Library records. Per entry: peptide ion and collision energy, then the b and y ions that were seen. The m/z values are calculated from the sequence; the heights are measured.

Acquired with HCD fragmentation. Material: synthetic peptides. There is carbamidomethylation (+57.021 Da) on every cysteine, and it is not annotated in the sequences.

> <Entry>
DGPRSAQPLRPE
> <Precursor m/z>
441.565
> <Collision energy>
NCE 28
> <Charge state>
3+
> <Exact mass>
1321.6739
m/z        intensidad asignación
611.35     1000       y5
306.18     480        y5 2+
584.28     260        b6
292.64     120        b6 2+
514.30     120        y4
356.67     110        b7 2+
712.34     110        b7
401.21     80         y3
173.06     70         b2
575.82     70         y10 2+
245.11     60         y2
148.06     40         y1
426.21     20         b4
513.24     20         b5

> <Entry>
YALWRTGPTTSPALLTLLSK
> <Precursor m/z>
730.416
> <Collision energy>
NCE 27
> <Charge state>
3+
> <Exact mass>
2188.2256
m/z        intensidad asignación
955.62     1000       y9
978.55     780        b18 2+
978.07     740        y18 2+
478.31     700        y9 2+
235.11     500        b2
922.01     500        b17 2+
921.53     390        y17 2+
1234.62    280        b11
674.44     250        y6
787.53     230        y7
561.36     190        y5
858.57     190        y8
1013.59    190        y19 2+
1042.65    190        y10
1046.54    120        b9
234.14     110        y2
848.44     110        b7
1147.59    110        b10
828.49     100        y16 2+
348.19     90         b3
521.83     90         y10 2+
1143.70    80         y11
347.23     70         y3
690.37     70         b5
701.86     60         b13 2+
460.31     50         y4
791.42     50         b6
574.30     40         b10 2+
617.81     40         b11 2+
147.11     30         y1
671.40     30         y13 2+
758.40     30         b14 2+
865.47     30         b16 2+
1402.71    30         b13
424.72     20         b7 2+
473.25     20         b8 2+
523.77     20         b9 2+
534.27     20         b4
1244.75    20         y12
814.94     10         b15 2+

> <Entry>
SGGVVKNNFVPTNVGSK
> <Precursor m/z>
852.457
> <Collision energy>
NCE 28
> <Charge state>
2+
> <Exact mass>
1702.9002
m/z        intensidad asignación
702.38     1000       y7
1002.54    290        b10
301.15     250        b4
1176.60    220        y11
291.17     160        y3
1304.70    160        y12
652.85     140        y12 2+
801.45     130        y8
1062.56    110        y10
400.22     100        b5
948.51     80         y9
390.23     70         y4
202.08     60         b3
504.28     60         y5
642.36     60         b7
903.47     60         b9
1403.76    60         y13
234.14     50         y2
756.40     50         b8
1413.75    50         b14
147.11     40         y1
605.33     30         y6
780.43     30         y15 2+
1314.68    30         b13
528.31     20         b6
707.38     10         b14 2+
751.92     10         y14 2+
1470.77    10         b15

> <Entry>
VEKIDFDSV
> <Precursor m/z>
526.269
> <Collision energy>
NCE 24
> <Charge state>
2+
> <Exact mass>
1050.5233
m/z        intensidad asignación
205.12     1000       y2
823.42     773        y7
847.42     761        b7
934.45     682        b8
467.73     670        b8 2+
229.12     625        b2
118.09     545        y1
952.46     432        y8
470.30     273        b4
424.21     250        b7 2+
585.32     250        b5
732.39     216        b6
357.21     125        b3
320.15     114        y3
467.21     91         y4
695.32     68         y6
582.24     57         y5
366.70     23         b6 2+

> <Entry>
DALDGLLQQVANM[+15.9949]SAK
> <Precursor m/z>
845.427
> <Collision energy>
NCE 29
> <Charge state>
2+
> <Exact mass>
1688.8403
m/z        intensidad asignación
637.30     1000       y6
992.48     970        y9
585.29     900        b6
1105.57    880        y10
472.20     730        b5
864.42     710        y8
736.37     650        y7
566.26     560        y5
187.07     390        b2
698.37     340        b7
300.16     310        b3
305.18     260        y3
415.18     250        b4
452.22     200        y4
1275.67    190        y12
147.11     140        y1
826.43     130        b8
954.49     120        b9
1053.56    110        b10
1390.70    110        y13
218.15     100        y2
752.40     90         y14 2+
1218.65    90         y11
553.29     70         y10 2+
496.75     40         y9 2+
695.85     40         y13 2+
1124.59    30         b11
609.83     20         y11 2+

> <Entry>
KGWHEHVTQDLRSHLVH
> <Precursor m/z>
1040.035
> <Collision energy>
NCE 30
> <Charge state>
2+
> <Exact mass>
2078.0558
m/z        intensidad asignación
962.50     1000       b16 2+
861.51     410        y7
912.97     380        b15 2+
975.99     240        y16 2+
1218.57    220        b10
638.30     210        b5
874.43     210        b7
1205.64    200        y10
854.44     190        y14 2+
156.08     140        y1
509.26     140        b4
856.42     130        b14 2+
1441.77    130        y12
947.48     120        y15 2+
775.36     100        b6
255.15     90         y2
1304.71    80         y11
368.23     60         y3
592.32     50         y5
975.48     40         b8

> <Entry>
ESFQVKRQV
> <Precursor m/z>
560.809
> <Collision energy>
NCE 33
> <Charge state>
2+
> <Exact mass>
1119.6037
m/z        intensidad asignación
629.41     1000       y5
530.34     830        y4
757.47     600        y6
402.25     390        y3
502.27     390        b8 2+
496.29     370        y8 2+
452.77     330        y7 2+
904.54     320        y7
217.08     170        b2
492.21     160        b4
379.24     100        y6 2+
438.24     80         b7 2+
875.47     80         b7

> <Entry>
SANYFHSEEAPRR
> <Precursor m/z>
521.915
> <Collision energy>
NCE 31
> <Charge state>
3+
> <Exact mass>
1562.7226
m/z        intensidad asignación
703.33     1000       y11 2+
564.78     930        y9 2+
646.31     630        y10 2+
491.25     590        y8 2+
159.08     240        b2
422.72     230        y7 2+
250.16     170        y4 2+
273.12     160        b3
695.31     150        b12 2+
175.12     130        y1
314.68     90         y5 2+
738.85     80         y12 2+
499.31     50         y4
436.18     40         b4
628.35     40         y5
844.43     40         y7
428.27     30         y3
214.64     20         y3 2+
379.20     10         y6 2+
720.31     10         b6
757.40     10         y6

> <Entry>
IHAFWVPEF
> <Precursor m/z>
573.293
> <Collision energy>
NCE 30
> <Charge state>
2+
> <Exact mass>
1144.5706
m/z        intensidad asignación
392.18     1000       y3
754.40     750        b6
166.09     290        y1
655.34     290        b5
322.19     140        b3
469.26     120        b4
251.15     100        b2
295.13     80         y2
980.50     50         b8
491.25     30         y4
328.17     20         b5 2+
377.71     10         b6 2+
851.46     10         b7